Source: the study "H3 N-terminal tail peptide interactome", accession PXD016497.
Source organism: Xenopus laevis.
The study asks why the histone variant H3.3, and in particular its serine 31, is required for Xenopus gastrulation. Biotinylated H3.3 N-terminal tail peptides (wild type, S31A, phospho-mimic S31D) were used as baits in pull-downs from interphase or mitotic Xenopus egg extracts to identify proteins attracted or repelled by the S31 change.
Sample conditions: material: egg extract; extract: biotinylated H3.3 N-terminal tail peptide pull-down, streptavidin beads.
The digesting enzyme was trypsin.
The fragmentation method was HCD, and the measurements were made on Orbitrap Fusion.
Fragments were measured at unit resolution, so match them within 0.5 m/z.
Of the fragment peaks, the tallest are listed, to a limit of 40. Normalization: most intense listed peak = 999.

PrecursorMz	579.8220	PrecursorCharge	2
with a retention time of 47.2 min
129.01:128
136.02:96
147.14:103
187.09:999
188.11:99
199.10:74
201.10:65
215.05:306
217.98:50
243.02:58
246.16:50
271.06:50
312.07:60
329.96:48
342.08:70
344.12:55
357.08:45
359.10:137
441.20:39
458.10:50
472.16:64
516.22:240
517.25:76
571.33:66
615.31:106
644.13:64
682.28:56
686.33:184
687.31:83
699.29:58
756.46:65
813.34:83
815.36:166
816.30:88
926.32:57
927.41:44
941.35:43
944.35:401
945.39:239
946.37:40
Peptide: TLEEAVGNVVK [0.99]
Mods: none | Theoretical neutral mass: 1157.6292 Da | Mass error: +0.2 ppm | Bond coverage: 7 of 10 | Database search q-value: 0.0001 | Order not shown by the fragments: T1-L2, G7-V9
Peak labels: y1 147.14, y2 246.16, y5 516.22, y6 615.31, y7 686.33, y8 815.36, y9 944.35, b2 215.05, b3 344.12, y1-H2O 129.01, y4-H2O 441.20, y9-H2O 926.32, b7-H2O 682.28, a2 187.09, y5 isotope 517.25, y7 isotope 687.31, y8 isotope 816.30, y9 isotope 945.39